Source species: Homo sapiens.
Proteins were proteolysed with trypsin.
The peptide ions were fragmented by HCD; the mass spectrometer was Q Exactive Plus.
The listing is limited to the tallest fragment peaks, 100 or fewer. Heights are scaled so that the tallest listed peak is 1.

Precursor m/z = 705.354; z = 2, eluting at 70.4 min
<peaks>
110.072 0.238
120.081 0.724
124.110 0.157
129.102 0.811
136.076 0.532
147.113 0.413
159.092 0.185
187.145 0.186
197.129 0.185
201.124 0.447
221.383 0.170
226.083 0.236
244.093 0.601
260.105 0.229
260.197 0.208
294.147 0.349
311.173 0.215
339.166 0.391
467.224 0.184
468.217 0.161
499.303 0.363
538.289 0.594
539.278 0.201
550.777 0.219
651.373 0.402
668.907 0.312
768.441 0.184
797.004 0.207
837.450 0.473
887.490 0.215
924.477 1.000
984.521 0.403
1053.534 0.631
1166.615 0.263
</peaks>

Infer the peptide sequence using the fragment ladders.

For precursor m/z 705.354 and charge 2+: neutral mass 1408.693 Da.

y ions, from the C-terminus, starting at water plus a proton (19.018):
y1 147.113: +128.095 = K
y2 260.197: +113.084 = L/I
y4 538.289: +278.092 = a mass that would fit D + Y, or F + M, or M + M(+15.99)
y5 651.373: +113.084 = L/I
y6 837.450: +186.077 = W
y7 924.477: +87.027 = S
y8 1053.534: +129.057 = E
y9 1166.615: +113.081 = L/I
The gap from the last y ion to the whole peptide (MH+) is 243.09, which corresponds to a mass that would fit D + Q, or E + N, or G + W

Sequence with mass gaps: [243.09]LESWL[278.092]LK. L stands for leucine or isoleucine, which have the same mass.

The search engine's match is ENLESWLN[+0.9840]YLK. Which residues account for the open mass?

243.09 Da is EN, whose residues add up to 243.086.
278.092 Da is N[+0.9840]Y, whose residues add up to 278.090.
The peptide's calculated mass is 1408.687 Da.

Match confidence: highly likely
Identified fragments: 147.113 [y1], 260.197 [y2], 538.289 [y4], 651.373 [y5], 837.450 [y6], 924.477 [y7], 1053.534 [y8], 1166.615 [y9], 244.093 [b2], 129.102 [y1-H2O], 226.083 [b2-H2O], 339.166 [b3-H2O], 468.217 [b4-H2O], 136.076 [Y immonium], 159.092 [W immonium]